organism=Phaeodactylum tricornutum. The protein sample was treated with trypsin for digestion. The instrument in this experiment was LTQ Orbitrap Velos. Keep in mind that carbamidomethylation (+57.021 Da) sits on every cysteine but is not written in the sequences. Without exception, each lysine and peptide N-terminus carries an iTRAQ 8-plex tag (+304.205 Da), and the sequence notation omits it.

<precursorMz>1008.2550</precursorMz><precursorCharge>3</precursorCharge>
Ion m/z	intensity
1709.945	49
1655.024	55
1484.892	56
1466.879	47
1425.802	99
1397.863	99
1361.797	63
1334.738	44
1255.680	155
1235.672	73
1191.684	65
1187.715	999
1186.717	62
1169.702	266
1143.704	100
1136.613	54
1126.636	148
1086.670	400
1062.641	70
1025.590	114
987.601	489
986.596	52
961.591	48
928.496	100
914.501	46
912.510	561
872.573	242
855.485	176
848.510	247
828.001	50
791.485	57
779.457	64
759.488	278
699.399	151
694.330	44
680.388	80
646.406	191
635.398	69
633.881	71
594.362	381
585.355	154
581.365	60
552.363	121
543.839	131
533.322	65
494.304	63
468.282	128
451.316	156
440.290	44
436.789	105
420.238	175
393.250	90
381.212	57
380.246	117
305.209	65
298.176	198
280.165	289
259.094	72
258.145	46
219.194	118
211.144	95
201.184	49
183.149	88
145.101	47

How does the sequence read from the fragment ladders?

The precursor, m/z 1008.2550 with charge state 3+, has neutral mass 3021.743 Da.

y ladder, starting at 19.018 for water plus a proton, read from the C-terminus:
y1 451.316: +432.298 = K(+304.21)
y2 552.363: +101.047 = T
y3 699.399: +147.036 = M(+15.99)
y ion 855.485: +156.086 = a gap (could be R, or G + V, in either order)
y ion 912.510: +57.025 = G
y ion 1025.590: +113.080 = L/I
y ion 1126.636: +101.046 = T
y ion 1255.680: +129.044 = E
y ion 1425.802: +170.122 = a gap (could be A + V, or G + L/I, in either order)
What remains between the final y ion and the whole peptide (MH+)? 1596.95 = a gap (residues unknown)

b series, N-terminal end first, starting from the mass of a proton (1.007):
b1 420.238: +419.231 = D with the terminal +304.21
b2 533.322: +113.084 = L/I
b3 646.406: +113.084 = L/I
b4 759.488: +113.082 = L/I
b5 872.573: +113.085 = L/I
b6 987.601: +115.028 = D
b7 1086.670: +99.069 = V
b8 1187.715: +101.045 = T
b10 1397.863: +210.148 = a gap (could be L/I + P, in either order)
b11 1484.892: +87.029 = S

From b 1484.892, y 1425.802 and the neutral mass: 113.06 = L/I

These steps get as far as DLLLLDVT[210.148]SL[170.122]ETLG[156.086]M[+15.9949]TK, leaving the gaps open. L is written for L/I.

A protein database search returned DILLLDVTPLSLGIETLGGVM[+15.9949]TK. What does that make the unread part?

PL weighs 210.137, for the gap of 210.148.
GI weighs 170.106, for the gap of 170.122.
GV weighs 156.090, for the gap of 156.086.
The peptide's calculated mass is 3021.750 Da.

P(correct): 0.99
Fragment annotation: PL-CO internal = 183.15, PL internal = 211.14, SLG internal = 258.15, VTP-H2O internal = 280.17, VTP internal = 298.18, intact tag = 305.21, b1 = 420.24, y1 = 451.32, PLSLG internal = 468.28, b2 = 533.32, y2 = 552.36, PLSLGI internal = 581.37, y3-CH4SO = 635.40, b3 = 646.41, y3 = 699.40, b4 = 759.49, y5-CH4SO = 791.49, y6-CH4SO = 848.51, y5 = 855.49, b5 = 872.57, y6 = 912.51, y7-CH4SO = 961.59, b6 = 987.60, y7 = 1025.59, y8-CH4SO = 1062.64, b7 = 1086.67, y8 = 1126.64, b8-H2O = 1169.70, b8 = 1187.72, y9-CH4SO = 1191.68, y9 = 1255.68, y11-CH4SO = 1361.80, b10 = 1397.86, y11 = 1425.80, b11-H2O = 1466.88, b11 = 1484.89